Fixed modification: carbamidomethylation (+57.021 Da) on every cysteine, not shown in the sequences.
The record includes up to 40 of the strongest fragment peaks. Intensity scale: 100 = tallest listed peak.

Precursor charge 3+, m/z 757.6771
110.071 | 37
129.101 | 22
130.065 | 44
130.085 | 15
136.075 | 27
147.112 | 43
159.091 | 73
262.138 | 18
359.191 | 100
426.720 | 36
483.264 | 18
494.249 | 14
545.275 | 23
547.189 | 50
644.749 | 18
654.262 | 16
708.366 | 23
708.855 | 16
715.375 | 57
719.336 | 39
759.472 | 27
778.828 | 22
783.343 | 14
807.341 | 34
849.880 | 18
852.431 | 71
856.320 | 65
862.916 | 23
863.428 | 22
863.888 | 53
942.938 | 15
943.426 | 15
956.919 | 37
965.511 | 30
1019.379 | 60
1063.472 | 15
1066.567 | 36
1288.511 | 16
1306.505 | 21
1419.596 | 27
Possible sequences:
* DCRDPPDYWTIHGLWPDK: 0.99
Modified residues: only the fixed ones
Formula: C103H143N27O30S
Precursor error: -5.3 ppm
Share of listed intensity explained: 85%
Protein match: Ribonuclease T2 (RNASET2, O00584)
Protein positions: 54-71
Observed mass: 2270.009 Da
Cleavage: one end was not made by the enzyme
Fragment annotation:
110.071: imm(H)
129.101: y(1)-H2O
130.085: y(1)-NH3
136.075: imm(Y)
147.112: y(1)
159.091: imm(W)
262.138: y(2)
359.191: y(3)
426.720: y(7)++
483.264: y(8)++
494.249: internal HGLW
545.275: y(4)
547.189: b(4)
644.749: b(10)-H2O++
708.366: y(11)++
715.375: y(6)
719.336: y(17)+++
778.828: b(12)++
807.341: b(13)++
852.431: y(7)
856.320: b(7)
862.916: y(14)++
863.888: b(14)++
956.919: b(15)++
965.511: y(8)
1019.379: b(8)
1066.567: y(9)
1288.511: b(10)-H2O
1306.505: b(10)
1419.596: b(11)

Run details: The specimen is from Homo sapiens. Conditions of this sample: material: colon biopsy tissue; clinical group: severe ulcerative colitis; treatment: none (no infliximab history). Proteins were cut into peptides with trypsin. MS/MS on Orbitrap Exploris 480, fragmentation by HCD.